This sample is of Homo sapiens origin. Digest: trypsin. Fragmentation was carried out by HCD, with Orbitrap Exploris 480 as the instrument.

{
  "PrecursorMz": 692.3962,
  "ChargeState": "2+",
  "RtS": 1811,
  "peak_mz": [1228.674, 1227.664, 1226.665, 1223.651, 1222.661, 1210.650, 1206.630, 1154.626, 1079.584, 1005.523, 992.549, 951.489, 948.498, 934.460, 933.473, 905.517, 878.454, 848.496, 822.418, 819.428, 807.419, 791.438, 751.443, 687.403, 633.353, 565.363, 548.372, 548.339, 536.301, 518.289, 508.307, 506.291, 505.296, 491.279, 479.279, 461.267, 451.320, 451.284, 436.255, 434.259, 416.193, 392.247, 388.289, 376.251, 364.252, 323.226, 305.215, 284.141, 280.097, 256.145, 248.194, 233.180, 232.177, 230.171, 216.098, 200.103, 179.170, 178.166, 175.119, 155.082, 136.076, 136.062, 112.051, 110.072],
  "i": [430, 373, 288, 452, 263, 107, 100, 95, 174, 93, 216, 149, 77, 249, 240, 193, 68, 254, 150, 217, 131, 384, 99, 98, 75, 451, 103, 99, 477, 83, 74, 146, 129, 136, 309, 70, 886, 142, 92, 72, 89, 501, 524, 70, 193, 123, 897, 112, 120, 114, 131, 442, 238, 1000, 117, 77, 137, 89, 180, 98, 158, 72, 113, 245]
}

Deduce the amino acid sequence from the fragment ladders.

Neutral precursor mass: 1382.778 Da, from m/z 692.3962 at charge 2+.

y ladder, read from the C-terminal end, beginning with water plus a proton (19.018):
y1 451.320: +432.302 = K(+304.21)
y2 565.363: +114.043 = N
y3 751.443: +186.080 = W
y4 848.496: +97.053 = P
y5 905.517: +57.021 = G
y6 992.549: +87.032 = S
Delta (MH+ - last y): 391.24 = S with the terminal +304.21

The b ladder begins at 1.007 (a proton) and is read from the N-terminus:
b1 392.247: +391.240 = S with the terminal +304.21
b2 479.279: +87.032 = S
b3 536.301: +57.022 = G
b4 633.353: +97.052 = P
b5 819.428: +186.075 = W
b6 933.473: +114.045 = N
(MH+ - H2O) less the final b ion: 432.30 = K(+304.21)

Calculated mass 1382.780 Da; matched peptide [+304.2071]-SSGPWNK[+304.2071].

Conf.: 0.99
Peak assignments:
m/z 305.215: intact tag
m/z 364.252: a(1)
m/z 392.247: b(1)
m/z 451.284: a(2)
m/z 451.320: y(1)
m/z 461.267: b(2)-H2O
m/z 479.279: b(2)
m/z 508.307: a(3)
m/z 518.289: b(3)-H2O
m/z 536.301: b(3)
m/z 548.339: y(2)-NH3
m/z 565.363: y(2)
m/z 633.353: b(4)
m/z 751.443: y(3)
m/z 791.438: a(5)
m/z 819.428: b(5)
m/z 848.496: y(4)
m/z 905.517: y(5)
m/z 933.473: b(6)
m/z 992.549: y(6)